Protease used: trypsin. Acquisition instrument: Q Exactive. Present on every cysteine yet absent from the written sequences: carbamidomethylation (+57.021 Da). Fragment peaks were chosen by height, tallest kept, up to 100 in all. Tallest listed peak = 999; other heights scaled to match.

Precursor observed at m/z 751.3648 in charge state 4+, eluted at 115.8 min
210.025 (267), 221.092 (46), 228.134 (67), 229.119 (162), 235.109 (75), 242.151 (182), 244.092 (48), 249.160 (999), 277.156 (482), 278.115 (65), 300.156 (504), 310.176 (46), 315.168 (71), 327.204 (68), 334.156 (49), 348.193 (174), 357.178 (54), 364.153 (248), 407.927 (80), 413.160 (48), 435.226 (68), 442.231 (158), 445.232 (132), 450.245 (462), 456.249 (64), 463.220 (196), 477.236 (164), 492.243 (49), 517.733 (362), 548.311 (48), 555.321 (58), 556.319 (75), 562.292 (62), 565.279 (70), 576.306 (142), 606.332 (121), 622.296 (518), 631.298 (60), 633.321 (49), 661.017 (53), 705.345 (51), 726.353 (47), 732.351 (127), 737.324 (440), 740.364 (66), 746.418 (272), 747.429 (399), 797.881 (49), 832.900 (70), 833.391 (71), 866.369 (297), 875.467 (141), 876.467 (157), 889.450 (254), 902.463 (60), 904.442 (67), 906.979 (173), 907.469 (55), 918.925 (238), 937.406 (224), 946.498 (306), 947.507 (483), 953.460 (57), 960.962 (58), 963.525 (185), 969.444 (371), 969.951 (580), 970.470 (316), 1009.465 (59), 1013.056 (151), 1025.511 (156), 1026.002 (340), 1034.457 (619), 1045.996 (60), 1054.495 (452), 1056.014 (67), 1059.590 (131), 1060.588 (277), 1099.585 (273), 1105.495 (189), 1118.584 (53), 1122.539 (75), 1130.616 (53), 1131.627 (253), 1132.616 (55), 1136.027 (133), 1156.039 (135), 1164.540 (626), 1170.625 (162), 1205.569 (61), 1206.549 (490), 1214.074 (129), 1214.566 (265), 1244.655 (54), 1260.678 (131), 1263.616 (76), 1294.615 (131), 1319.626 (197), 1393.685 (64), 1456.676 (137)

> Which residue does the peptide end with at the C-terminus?
R, that is, arginine.

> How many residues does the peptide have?
The peptide has 29 residues.

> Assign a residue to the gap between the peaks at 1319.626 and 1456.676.
Spacing 137.050 -> histidine (H), residue mass 137.059.

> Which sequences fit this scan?
1. IYAEVVGYGLTGDAHHITAPAEDGDGAFR - 99%

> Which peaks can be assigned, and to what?
221.09 int GY, 229.12 int EV, 235.11 int YA, 244.09 int GDA, 249.16 a2, 277.16 b2, 278.12 int GYG, 300.16 int AEV, 348.19 b3, 364.15 int YAE, 435.23 int YGLT, 450.25 y4, 463.22 int YAEV, 477.24 b4, 517.73 y10²⁺, 548.31 a5, 565.28 y5, 576.31 b5, 622.30 y6, 633.32 b18³⁺, 737.32 y7, 832.90 y16²⁺, 866.37 y8, 918.93 y18²⁺, 937.41 y9, 969.44 y19²⁺, 969.95 y19²⁺ M+1, 1034.46 y10, 1054.50 y21²⁺, 1105.50 y11, 1136.03 y22²⁺, 1164.54 y23²⁺, 1205.57 y24-NH3²⁺, 1206.55 y12, 1214.07 y24²⁺, 1214.57 y24²⁺ M+1, 1263.62 y25²⁺, 1319.63 y13, 1456.68 y14